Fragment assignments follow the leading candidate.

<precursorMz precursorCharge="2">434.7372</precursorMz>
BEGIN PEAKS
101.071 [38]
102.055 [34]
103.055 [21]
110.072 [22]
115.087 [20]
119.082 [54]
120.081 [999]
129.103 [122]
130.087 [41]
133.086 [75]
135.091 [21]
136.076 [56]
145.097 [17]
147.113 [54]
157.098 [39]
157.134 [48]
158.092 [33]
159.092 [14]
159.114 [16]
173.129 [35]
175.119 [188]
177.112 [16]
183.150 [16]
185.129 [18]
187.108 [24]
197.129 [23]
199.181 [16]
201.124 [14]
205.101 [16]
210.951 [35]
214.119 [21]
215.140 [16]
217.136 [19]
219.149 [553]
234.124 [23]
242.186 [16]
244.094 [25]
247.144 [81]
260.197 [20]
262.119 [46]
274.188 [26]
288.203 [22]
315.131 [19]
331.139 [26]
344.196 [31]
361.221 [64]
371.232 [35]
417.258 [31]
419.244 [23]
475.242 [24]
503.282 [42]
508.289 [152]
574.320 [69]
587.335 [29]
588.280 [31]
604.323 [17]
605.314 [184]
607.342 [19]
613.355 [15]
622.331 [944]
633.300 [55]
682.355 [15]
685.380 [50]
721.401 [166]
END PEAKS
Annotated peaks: 120.081 immonium F, 622.331 y5, 219.149 a2, 175.119 y1, 721.401 y6, 508.289 y4, 247.144 b2, 361.221 y3, 262.119 internal-NF, 158.092 y1-NH3, 344.196 y3-NH3, 274.188 y2, 187.108 internal-SV, 234.124 internal-NF-CO, 214.119 internal-VN, 604.323 y5-H2O, 159.114 internal-SV-CO
Best candidate: FVNFSVR [99%]
Calculated mass: 867.4603 Da; Precursor mass error: -0.5 ppm; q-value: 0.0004; Protein match: Guanine nucleotide-binding beta subunit-like protein (Tb11.02.2510, Q385S8); Location: 235-241; Protein's organism: Trypanosoma brucei

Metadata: The sample was prepared from Trypanosoma brucei. Conditions of this sample: material: cells; time: bloodstream form. Digestion enzyme: trypsin. Which instrument? Q Exactive. Multiply charged fragments may be listed at their singly charged m/z, since the data were charge-deconvoluted.